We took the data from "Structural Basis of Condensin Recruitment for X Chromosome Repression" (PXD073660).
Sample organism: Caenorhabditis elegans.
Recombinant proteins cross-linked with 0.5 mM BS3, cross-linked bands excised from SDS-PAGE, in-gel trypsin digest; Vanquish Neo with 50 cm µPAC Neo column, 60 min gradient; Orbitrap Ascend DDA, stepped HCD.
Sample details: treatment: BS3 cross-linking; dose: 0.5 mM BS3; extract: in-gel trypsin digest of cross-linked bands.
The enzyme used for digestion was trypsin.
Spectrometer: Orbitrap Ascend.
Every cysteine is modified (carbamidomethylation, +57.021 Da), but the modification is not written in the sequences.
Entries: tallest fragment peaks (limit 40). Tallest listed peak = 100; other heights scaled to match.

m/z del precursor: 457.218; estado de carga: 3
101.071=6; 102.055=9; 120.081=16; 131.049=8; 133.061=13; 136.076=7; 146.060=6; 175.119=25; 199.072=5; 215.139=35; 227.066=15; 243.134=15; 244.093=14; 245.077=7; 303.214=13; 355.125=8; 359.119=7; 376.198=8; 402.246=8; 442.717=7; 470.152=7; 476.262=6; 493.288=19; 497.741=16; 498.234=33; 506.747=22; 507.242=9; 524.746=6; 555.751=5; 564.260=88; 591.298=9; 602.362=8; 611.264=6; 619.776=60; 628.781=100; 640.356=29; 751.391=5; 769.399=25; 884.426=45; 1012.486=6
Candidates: {"IEDQDEFW(+3.99)KR": "high, 90%"}
Mods: oxidation to kynurenine on W8; Calculated monoisotopic mass: 1368.6310 Da; Matched intensity: 86%; Bonds covered: 9 of 9; Protein match: Condensin complex subunit dpy-26 (dpy-26, G5EGE9); Protein positions: 1198-1207; Species: Caenorhabditis elegans; Neutral mass: 1368.632 Da
Ions assigned: 101.07 [imm. Q], 102.06 [imm. E], 120.08 [imm. F], 175.12 [y1], 215.14 [a2], 227.07 [internal ED-H2O], 243.13 [b2], 244.09 [internal DQ], 245.08 [internal ED], 303.21 [y2], 359.12 [internal DQD], 376.20 [y5-H2O++], 442.72 [y6++], 476.26 [y3-NH3], 493.29 [y3], 497.74 [y7-H2O++], 498.23 [y7-NH3++], 506.75 [y7++], 555.75 [y8-NH3++], 564.26 [y8++], 619.78 [y9-H2O++], 628.78 [y9++], 640.36 [y4], 751.39 [y5-H2O], 769.40 [y5], 884.43 [y6], 1012.49 [y7]